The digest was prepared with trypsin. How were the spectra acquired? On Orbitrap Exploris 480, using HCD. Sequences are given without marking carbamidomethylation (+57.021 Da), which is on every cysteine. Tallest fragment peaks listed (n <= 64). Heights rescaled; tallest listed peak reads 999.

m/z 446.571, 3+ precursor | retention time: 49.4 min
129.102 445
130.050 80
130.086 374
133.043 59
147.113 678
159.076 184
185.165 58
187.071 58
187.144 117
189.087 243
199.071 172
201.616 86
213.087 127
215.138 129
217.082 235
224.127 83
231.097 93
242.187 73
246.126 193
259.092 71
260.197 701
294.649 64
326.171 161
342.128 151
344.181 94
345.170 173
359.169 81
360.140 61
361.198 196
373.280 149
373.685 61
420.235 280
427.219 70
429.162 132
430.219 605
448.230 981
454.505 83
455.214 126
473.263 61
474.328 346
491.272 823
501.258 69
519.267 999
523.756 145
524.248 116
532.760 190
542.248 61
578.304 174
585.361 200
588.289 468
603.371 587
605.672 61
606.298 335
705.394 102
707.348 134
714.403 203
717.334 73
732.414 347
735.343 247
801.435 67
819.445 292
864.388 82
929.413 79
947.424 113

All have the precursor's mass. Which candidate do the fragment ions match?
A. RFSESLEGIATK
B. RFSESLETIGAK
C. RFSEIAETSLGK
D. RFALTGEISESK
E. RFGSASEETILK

Answer: E

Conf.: 0.90
Annotated peaks:
* 129.102 = y1-H2O+
* 130.086 = y1-NH3+
* 147.113 = y1+
* 159.076 = SA internal
* 187.144 = y3++
* 189.087 = SE-CO internal
* 199.071 = SE-H2O internal
* 213.087 = ET-H2O internal
* 215.138 = TI internal
* 217.082 = SE internal
* 231.097 = ET internal
* 242.187 = y2-H2O+
* 259.092 = EE internal
* 260.197 = y2+
* 294.649 = b6-H2O++
* 326.171 = ETI-H2O internal
* 342.128 = EET-H2O internal
* 344.181 = ETI internal
* 359.169 = b7-H2O++
* 360.140 = EET internal
* 361.198 = b3+
* 373.280 = y3+
* 420.235 = a4+
* 430.219 = b4-H2O+
* 448.230 = b4+
* 474.328 = y4+
* 491.272 = a5+
* 501.258 = b5-H2O+
* 519.267 = b5+
* 578.304 = a6+
* 585.361 = y5-H2O+
* 588.289 = b6-H2O+
* 603.371 = y5+
* 606.298 = b6+
* 707.348 = a7+
* 714.403 = y6-H2O+
* 717.334 = b7-H2O+
* 732.414 = y6+
* 735.343 = b7+
* 801.435 = y7-H2O+
* 819.445 = y7+
* 864.388 = b8+
* 947.424 = b9-H2O+